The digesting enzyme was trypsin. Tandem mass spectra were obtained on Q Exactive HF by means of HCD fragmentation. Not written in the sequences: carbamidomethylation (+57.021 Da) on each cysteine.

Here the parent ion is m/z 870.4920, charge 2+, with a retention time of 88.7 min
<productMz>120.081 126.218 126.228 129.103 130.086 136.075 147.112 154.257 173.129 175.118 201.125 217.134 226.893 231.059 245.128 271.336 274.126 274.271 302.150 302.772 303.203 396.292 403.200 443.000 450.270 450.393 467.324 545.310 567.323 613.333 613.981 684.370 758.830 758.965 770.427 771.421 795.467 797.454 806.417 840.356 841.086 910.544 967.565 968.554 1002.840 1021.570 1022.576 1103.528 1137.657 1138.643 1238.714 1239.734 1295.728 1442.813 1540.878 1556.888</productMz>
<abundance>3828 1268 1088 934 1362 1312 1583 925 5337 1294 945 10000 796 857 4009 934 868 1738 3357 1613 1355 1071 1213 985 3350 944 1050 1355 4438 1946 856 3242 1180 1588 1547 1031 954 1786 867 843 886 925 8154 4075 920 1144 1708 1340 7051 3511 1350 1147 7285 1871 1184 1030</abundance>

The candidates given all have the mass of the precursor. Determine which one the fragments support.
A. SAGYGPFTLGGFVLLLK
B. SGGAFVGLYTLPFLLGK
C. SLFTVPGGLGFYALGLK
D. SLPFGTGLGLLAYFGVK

D, i.e. SLPFGTGLGLLAYFGVK. Matched b and y ions by option: 1 for A, 1 for B, 3 for C and 14 for D.

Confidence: high
Interpreted peaks:
147.112  y1
303.203  y3
450.270  y4
613.333  y5
684.370  y6
797.454  y7
910.544  y8
967.565  y9
1137.657  y11
1238.714  y12
1295.728  y13
1442.813  y14
770.427  y15++
201.125  b2
129.103  y1-H2O
130.086  y1-NH3
173.129  a2
217.134  internal-PF-CO
245.128  internal-PF
302.150  internal-PFG
403.200  internal-PFGT
120.081  F immonium
136.075  Y immonium